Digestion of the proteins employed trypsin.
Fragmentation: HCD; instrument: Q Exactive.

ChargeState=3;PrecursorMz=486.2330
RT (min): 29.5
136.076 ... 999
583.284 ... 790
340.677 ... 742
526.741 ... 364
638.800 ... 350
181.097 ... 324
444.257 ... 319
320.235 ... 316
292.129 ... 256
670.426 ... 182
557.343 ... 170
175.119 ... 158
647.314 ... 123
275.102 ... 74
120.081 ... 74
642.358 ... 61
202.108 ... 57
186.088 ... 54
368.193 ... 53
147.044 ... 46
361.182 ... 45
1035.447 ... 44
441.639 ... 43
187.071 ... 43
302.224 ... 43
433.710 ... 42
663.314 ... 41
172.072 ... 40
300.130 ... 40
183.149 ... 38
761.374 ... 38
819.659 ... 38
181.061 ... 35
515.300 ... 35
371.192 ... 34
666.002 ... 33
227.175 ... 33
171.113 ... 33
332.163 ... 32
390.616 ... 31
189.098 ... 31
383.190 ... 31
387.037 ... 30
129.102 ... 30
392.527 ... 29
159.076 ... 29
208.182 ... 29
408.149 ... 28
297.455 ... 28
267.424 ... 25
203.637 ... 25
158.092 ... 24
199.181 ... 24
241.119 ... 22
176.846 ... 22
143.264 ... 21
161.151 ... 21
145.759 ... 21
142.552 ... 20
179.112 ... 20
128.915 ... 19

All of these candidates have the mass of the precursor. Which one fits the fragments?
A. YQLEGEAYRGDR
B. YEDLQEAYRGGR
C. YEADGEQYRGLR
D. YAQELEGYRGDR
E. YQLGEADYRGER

Which one? E, YQLGEADYRGER. b and y ion matches: 6 for A, 2 for B, 2 for C, 2 for D and 9 for E.

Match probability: 99%
Annotated peaks:
mz,ion
136.076,immonium Y
158.092,y(1)-NH3
159.076,int. GE-CO
171.113,int. LG
175.119,y(1)
181.097,y(3) 2+
187.071,int. GE
275.102,b(2)-NH3
292.129,b(2)
332.163,y(5)-NH3 2+
340.677,y(5) 2+
361.182,y(3)
371.192,int. LGEA
433.710,y(7) 2+
526.741,y(9) 2+
583.284,y(10) 2+
638.800,y(11)-NH3 2+
647.314,y(11) 2+
1035.447,y(9)-NH3